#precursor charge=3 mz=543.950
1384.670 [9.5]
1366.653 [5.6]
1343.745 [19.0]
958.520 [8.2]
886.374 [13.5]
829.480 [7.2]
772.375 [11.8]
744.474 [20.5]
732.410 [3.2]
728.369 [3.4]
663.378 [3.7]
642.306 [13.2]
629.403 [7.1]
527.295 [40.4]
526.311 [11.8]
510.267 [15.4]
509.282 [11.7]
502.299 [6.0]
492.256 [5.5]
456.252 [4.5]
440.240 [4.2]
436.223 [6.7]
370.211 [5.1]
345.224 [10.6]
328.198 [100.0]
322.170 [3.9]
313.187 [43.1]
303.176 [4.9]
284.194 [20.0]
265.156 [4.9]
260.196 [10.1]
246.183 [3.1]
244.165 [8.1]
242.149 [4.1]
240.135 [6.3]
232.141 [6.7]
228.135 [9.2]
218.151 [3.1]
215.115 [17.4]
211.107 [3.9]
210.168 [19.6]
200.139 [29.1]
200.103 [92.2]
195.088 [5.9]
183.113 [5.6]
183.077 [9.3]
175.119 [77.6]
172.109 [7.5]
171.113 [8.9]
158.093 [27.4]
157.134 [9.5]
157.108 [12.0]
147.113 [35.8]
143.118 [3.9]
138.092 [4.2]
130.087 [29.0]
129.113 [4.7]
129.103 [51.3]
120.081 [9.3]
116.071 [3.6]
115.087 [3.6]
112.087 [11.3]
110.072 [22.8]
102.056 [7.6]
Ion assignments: 147.113: y1, 246.183: y2, 744.474: y6, 440.240: b3, 642.306: b5, 886.374: b7, 1384.670: b11, 129.103: y1-H2O, 130.087: y1-NH3, 728.369: y12-H2O 2+, 1366.653: b11-H2O, 129.113: a1, 102.056: E immonium, 112.087: R-NH3 immonium
Candidate: RPWSN(deam)EDLRQTVK 80%
Neutral mass: 1628.828 Da

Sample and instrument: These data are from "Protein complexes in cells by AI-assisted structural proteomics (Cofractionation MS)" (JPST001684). The origin of the sample is Bacillus subtilis subsp. subtilis str. 168. Experimental condition: strain: 168. Digestion: trypsin. Spectra were acquired on Q Exactive.